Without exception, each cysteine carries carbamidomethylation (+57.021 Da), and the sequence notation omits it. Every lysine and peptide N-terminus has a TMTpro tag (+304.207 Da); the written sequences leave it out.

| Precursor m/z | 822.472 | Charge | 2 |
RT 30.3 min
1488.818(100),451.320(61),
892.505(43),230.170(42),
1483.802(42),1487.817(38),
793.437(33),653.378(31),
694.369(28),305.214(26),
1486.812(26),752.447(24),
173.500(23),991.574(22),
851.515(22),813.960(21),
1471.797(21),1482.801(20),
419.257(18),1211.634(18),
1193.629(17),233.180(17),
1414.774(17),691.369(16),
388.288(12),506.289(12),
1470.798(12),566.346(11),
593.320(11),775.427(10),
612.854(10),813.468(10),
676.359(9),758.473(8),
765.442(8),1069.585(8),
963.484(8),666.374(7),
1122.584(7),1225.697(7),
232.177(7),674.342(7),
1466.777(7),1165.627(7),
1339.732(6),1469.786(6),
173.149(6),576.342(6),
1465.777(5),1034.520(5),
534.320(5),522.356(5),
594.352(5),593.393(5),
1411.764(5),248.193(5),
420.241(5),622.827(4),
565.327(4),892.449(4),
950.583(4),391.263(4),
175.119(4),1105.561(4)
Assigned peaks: 305.214: tag ion, 391.263: a1, 419.257: b1, 451.320: y1, 506.289: b2, 565.327: a3, 566.346: y2, 593.320: b3, 653.378: y3, 666.374: a4, 676.359: b4-H2O, 694.369: b4, 752.447: y4, 765.442: a5, 775.427: b5-H2O, 793.437: b5, 813.468: precursor-H2O(2+), 813.960: precursor-NH3(2+), 851.515: y5, 892.505: b6, 950.583: y6, 991.574: b7, 1193.629: b9, 1225.697: y9
Proposed sequence: NSSTVVVSDK
P(correct): 0.99
Elemental formula: C58[13C]14H124N14[15N]4O24
Bonds covered: 9 of 9
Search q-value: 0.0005
Species: Rattus norvegicus
Order taken from the database: none

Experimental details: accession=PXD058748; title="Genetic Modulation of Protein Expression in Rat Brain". Species sampled: Rattus norvegicus. Sample conditions: material: whole brain. Enzyme: trypsin. The peptide ions were fragmented by HCD; the mass spectrometer was Orbitrap Fusion.